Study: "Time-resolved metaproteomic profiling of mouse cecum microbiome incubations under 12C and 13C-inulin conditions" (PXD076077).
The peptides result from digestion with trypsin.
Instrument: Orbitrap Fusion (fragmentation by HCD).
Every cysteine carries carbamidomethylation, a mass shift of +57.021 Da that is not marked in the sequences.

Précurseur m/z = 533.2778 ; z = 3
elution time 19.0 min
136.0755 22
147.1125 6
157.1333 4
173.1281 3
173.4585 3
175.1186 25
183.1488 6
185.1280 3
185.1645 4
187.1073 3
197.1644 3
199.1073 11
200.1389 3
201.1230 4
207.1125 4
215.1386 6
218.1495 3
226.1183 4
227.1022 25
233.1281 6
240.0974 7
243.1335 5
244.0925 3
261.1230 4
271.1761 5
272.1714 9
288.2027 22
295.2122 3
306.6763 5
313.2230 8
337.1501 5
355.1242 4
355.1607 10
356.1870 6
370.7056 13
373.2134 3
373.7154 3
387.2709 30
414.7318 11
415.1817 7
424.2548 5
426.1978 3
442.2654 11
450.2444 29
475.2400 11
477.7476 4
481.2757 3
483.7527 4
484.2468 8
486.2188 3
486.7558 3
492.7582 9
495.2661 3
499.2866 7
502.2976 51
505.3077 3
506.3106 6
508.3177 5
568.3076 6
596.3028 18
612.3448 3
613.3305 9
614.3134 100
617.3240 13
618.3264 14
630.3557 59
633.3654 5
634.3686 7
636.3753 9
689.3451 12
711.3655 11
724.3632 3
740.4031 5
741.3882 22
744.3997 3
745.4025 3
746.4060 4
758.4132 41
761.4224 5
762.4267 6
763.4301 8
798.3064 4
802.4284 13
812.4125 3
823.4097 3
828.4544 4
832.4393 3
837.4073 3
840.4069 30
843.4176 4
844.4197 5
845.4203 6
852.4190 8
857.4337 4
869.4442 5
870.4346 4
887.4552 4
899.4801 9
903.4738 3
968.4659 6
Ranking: {"KALEGDPEQQDVIR": "99%"}
Formula: C67H112N20O25; Theoretical neutral mass: 1596.8107 Da; Explained intensity: 64%; Bond coverage: 12 of 13; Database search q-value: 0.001; Order not shown by the fragments: K1-A2
Ion assignments:
157.1333: internal AL-CO
175.1186: y1+
185.1280: internal AL
199.1073: internal PE-CO
200.1389: b2+
215.1386: internal LE-CO
227.1022: internal PE
243.1335: internal LE
244.0925: internal QD
271.1761: y2-NH3+
288.2027: y2+
295.2122: b3-H2O+
306.6763: y5-H2O++
313.2230: b3+
337.1501: internal PEQ-H2O
355.1607: internal PEQ
356.1870: b7++
370.7056: y6-H2O++
387.2709: y3+
415.1817: internal LEGD
424.2548: b4-H2O+
442.2654: b4+
481.2757: b5-H2O+
483.7527: y8-H2O++
484.2468: y8-NH3++
492.7582: y8++
499.2866: b5+
502.2976: y4+
596.3028: b6-H2O+
612.3448: y5-H2O+
613.3305: y5-NH3+
614.3134: b6+
630.3557: y5+
711.3655: b7+
740.4031: y6-H2O+
741.3882: y6-NH3+
758.4132: y6+
812.4125: a8+
840.4069: b8+
869.4442: y7-H2O+
870.4346: y7-NH3+
887.4552: y7+
968.4659: b9+